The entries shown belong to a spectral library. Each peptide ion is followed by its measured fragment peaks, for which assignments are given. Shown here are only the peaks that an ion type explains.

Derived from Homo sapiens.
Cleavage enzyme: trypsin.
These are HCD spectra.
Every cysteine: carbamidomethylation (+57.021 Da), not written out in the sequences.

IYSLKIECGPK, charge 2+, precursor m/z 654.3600
102.055(10%) "imm(E)" / 129.102(96%) "y1-H2O"
130.086(15%) "y1-NH3" / 133.043(7%) "imm(C(cam))"
136.076(100%) "imm(Y)" / 147.113(20%) "y1"
155.082(7%) "int(GP)" / 173.128(13%) "int(SL-CO)"
201.123(8%) "int(SL)" / 226.155(5%) "y2-H2O"
242.187(8%) "int(LK)" / 244.166(12%) "y2"
249.160(50%) "a2" / 251.103(8%) "int(YS)"
277.155(20%) "b2" / 301.186(11%) "y3"
346.176(17%) "b3-H2O" / 364.188(15%) "b3"
416.224(10%) "y7^2" / 461.218(29%) "y4"
472.765(5%) "y8^2" / 516.283(11%) "y9^2"
572.250(5%) "y5-H2O" / 590.259(24%) "y5"
597.814(15%) "y10^2" / 703.343(47%) "y6"
831.441(33%) "y7" / 944.522(15%) "y8"
1031.557(41%) "y9" / 1194.607(6%) "y10"
Match confidence: 90%

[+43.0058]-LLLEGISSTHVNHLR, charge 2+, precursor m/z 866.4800
129.103(45%) "a1" / 143.118(15%) "int(GI-CO)"
157.098(45%) "b1" / 158.093(10%) "y1-NH3"
171.113(11%) "int(GI)" / 175.119(50%) "y1"
199.181(22%) "int(LL-CO)" / 214.119(10%) "int(VN)"
227.175(20%) "int(LL)" / 242.187(12%) "a2"
243.135(13%) "int(LE)" / 258.145(12%) "int(GIS)"
270.182(100%) "b2" / 288.203(14%) "y2"
300.154(18%) "int(LEG)" / 383.265(45%) "b3"
413.241(16%) "int(LLEG)" / 425.261(10%) "y3"
539.308(23%) "y4" / 569.331(22%) "b5"
610.834(15%) "y11^2" / 638.377(15%) "y5"
666.346(10%) "y12-H2O^2" / 675.352(14%) "y12^2"
731.891(20%) "y13^2" / 732.398(22%) "y13^2+i"
775.439(19%) "y6" / 788.435(13%) "y14^2"
857.969(15%) "precursor-NH3^2" / 859.451(10%) "y7-NH3"
876.490(18%) "y7" / 963.519(31%) "y8"
1033.526(11%) "y9-NH3" / 1050.547(91%) "y9"
1163.642(15%) "y10" / 1220.651(63%) "y11"
1349.693(44%) "y12" / 1462.789(19%) "y13"
Match confidence: 99%

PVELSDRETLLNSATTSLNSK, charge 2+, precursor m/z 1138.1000
129.103(7%) "y1-H2O" / 169.135(3%) "a2"
234.147(15%) "y2" / 326.173(9%) "b3"
331.163(11%) "y3-NH3" / 348.190(34%) "y3"
461.274(14%) "y4" / 548.309(29%) "y5"
641.318(12%) "b6" / 649.357(21%) "y6"
750.405(20%) "y7" / 763.395(6%) "b14^2"
804.922(6%) "b15-H2O^2" / 813.931(6%) "b15^2"
817.942(16%) "y15^2" / 821.447(7%) "y8"
855.447(6%) "b16-H2O^2" / 890.456(12%) "y9-H2O"
898.964(8%) "b17-H2O^2" / 908.475(14%) "y9"
926.467(9%) "b8" / 975.521(17%) "y18^2"
1022.522(20%) "y10" / 1027.521(13%) "b9"
1040.048(14%) "y19^2" / 1129.096(60%) "precursor-H2O^2"
1129.594(100%) "precursor-NH3^2" / 1135.609(13%) "y11"
1253.685(33%) "b11" / 1349.724(7%) "y13"
1367.721(18%) "b12" / 1454.757(12%) "b13"
1525.785(18%) "b14" / 1626.858(12%) "b15"
1634.887(10%) "y15" / 1727.913(13%) "b16"
1814.943(11%) "b17" / 1928.009(13%) "b18"
2042.055(7%) "b19"
Match confidence: 99%